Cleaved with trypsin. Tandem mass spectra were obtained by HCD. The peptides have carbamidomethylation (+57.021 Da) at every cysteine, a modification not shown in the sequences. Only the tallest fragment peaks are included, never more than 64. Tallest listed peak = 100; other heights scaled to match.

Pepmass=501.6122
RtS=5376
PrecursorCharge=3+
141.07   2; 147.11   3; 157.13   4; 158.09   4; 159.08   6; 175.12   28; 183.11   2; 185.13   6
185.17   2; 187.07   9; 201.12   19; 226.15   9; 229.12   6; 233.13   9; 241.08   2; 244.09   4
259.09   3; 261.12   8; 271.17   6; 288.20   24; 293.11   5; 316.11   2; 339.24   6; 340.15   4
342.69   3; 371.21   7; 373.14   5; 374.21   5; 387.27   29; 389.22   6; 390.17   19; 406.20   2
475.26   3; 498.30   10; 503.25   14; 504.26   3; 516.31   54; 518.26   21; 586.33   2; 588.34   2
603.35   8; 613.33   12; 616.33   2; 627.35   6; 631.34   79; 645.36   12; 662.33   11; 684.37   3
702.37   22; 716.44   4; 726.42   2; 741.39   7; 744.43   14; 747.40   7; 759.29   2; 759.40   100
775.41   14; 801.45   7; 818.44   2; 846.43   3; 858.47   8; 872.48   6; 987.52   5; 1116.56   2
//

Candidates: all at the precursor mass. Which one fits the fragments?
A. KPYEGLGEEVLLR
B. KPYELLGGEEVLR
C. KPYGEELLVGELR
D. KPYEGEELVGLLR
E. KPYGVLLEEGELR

The answer is B.

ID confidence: firm, 99%
Marked peaks:
y1: 175.12
y2: 288.20
y3: 387.27
y4: 516.31
y5: 645.36
y6: 702.37
y7: 759.40
y8: 872.48
b2: 226.15
b3: 389.22
b4: 518.26
b5: 631.34
b6: 744.43
b7: 801.45
b8: 858.47
b9: 987.52
b10: 1116.56
y1-NH3: 158.09
y2-NH3: 271.17
y4-H2O: 498.30
y5-H2O: 627.35
y6-H2O: 684.37
y6-H2O++: 342.69
y7-H2O: 741.39
b3-H2O: 371.21
b5-H2O: 613.33
b6-H2O: 726.42
a5: 603.35
a6: 716.44
internal GE-CO: 159.08
internal GE: 187.07
internal EV-CO: 201.12
internal EV: 229.12
internal PY-CO: 233.13
internal EE-H2O: 241.08
internal GGE: 244.09
internal EE: 259.09
internal PY: 261.12
internal YE: 293.11
internal GEE: 316.11
internal GGEE: 373.14
internal PYE: 390.17
internal YEL: 406.20
internal PYEL: 503.25
internal PYELL: 616.33